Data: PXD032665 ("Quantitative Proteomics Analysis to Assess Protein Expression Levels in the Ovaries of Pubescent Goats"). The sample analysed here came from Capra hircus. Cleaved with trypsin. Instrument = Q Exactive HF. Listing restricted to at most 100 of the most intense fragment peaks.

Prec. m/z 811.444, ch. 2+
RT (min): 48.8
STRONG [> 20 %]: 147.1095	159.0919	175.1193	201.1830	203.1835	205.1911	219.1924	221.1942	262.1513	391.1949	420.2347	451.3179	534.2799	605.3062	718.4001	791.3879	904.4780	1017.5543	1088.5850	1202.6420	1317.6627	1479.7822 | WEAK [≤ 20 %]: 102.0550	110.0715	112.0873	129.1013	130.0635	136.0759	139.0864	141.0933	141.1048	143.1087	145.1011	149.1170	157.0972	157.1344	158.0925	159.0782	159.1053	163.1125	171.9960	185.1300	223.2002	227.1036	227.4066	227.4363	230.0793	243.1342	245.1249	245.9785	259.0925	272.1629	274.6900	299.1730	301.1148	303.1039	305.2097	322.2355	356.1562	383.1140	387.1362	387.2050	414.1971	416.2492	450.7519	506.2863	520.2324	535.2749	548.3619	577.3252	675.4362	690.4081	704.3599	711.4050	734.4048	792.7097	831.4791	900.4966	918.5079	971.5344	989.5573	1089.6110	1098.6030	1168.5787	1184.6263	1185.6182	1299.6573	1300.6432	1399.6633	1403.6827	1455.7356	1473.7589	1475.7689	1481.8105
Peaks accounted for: 420.2347 (b1), 262.1513 (y2), 1202.6420 (y11), 718.4001 (b4), 534.2799 (b2), 175.1193 (y1), 904.4780 (y8), 791.3879 (y7), 391.1949 (y3), 1017.5543 (y9), 1088.5850 (y10), 158.0925 (y1-NH3), 831.4791 (b5), 245.1249 (y2-NH3), 577.3252 (a3), 1185.6182 (y11-NH3), 704.3599 (y6), 305.2097 (intact tag), 971.5344 (b7-H2O), 112.0873 (imm(R-NH3)), 506.2863 (a2), 690.4081 (a4), 900.4966 (b6-H2O), 102.0550 (imm(E)), 299.1730 (int NAL), 520.2324 (y4), 989.5573 (b7), 918.5079 (b6), 1184.6263 (y11-H2O), 259.0925 (int EE), 157.1344 (int AL-CO), 243.1342 (int IE), 185.1300 (int AL)
Suggested sequence: [+304.2054]-DNALLSAIEESR (90%)
Mods: an iTRAQ 8-plex tag on the N-terminus
Elemental formula: C61[13C]7H116N19[15N]O25
From protein: Nuclear pore complex protein Nup93 (NUP93, A0A8C2RNI1)
Protein's organism: Capra hircus
Observed mass: 1620.873 Da
Stretches of unproven order: none